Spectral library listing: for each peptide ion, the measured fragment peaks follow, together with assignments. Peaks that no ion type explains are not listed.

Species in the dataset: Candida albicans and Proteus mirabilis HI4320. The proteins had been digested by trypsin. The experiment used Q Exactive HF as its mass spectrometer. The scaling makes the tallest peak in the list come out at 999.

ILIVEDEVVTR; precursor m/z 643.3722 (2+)
175.119 451 y1
185.165 229 internal IV-CO
199.181 999 a2
201.123 202 internal VT
213.160 116 internal IV
227.176 993 b2
276.168 87 y2
340.262 107 b3
375.239 118 y3
473.189 115 internal VEDE
474.305 109 y4
603.342 298 y5
718.365 359 y6
829.400 92 y7-H2O
847.413 473 y7
946.484 607 y8
1059.569 422 y9
Reliability: 99%

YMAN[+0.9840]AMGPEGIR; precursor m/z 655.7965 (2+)
136.076 891 immonium Y
158.093 78 y1-NH3
159.077 57 internal AN[+0.9840]-CO
175.119 429 y1
187.072 109 internal AN[+0.9840]
203.085 54 internal MA
267.117 999 a2
295.109 239 b2
345.225 245 y3
554.295 78 y5-NH3
571.317 179 y5
611.314 93 y6-NH3
628.345 486 y6
759.382 366 y7
830.416 544 y8
945.444 285 y9
1016.483 473 y10
1147.517 60 y11
Reliability: 99%